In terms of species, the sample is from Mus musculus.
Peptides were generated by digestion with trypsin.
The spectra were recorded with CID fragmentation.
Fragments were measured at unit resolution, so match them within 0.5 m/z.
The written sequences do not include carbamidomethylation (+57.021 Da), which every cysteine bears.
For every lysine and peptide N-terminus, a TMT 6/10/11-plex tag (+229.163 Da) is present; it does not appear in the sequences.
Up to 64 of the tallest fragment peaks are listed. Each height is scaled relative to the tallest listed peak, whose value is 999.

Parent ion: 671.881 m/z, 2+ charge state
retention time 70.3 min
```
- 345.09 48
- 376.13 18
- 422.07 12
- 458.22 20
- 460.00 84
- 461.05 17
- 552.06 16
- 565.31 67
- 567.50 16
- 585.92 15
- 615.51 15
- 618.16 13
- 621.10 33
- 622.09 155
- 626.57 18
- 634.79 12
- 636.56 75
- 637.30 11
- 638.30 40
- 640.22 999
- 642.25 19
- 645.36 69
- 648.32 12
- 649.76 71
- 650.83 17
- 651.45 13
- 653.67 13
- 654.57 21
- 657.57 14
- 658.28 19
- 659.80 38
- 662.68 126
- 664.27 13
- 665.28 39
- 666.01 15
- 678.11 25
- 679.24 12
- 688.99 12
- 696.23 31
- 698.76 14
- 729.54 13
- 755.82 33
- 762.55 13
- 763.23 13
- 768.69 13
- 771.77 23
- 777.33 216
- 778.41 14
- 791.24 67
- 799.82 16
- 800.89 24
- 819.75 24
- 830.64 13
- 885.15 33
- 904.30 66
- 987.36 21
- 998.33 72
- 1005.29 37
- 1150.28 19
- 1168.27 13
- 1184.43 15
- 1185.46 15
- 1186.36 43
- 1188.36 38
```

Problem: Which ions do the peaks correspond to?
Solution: 665.28 y5, 885.15 y7 +GY, 998.33 y8 +L, 345.09 b1 +D, 458.22 b2 +L, 678.11 b4 +GY, 791.24 b5 +I, 904.30 b6 +I, 1005.29 b7 +T, 987.36 b7-H2O, 662.68 parent-H2O++, 679.24 b4 isotope

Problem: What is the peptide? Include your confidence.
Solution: DLGYIITYR 99%

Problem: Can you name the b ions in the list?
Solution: b1, b2, b4, b5, b6 and b7.

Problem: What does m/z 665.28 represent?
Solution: At m/z 665.28: y5, corresponding to the last 5 residues (IITYR), charge 1+.

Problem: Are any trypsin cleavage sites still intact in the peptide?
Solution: Missed cleavages: none.

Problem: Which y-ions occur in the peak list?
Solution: y5, y7 and y8.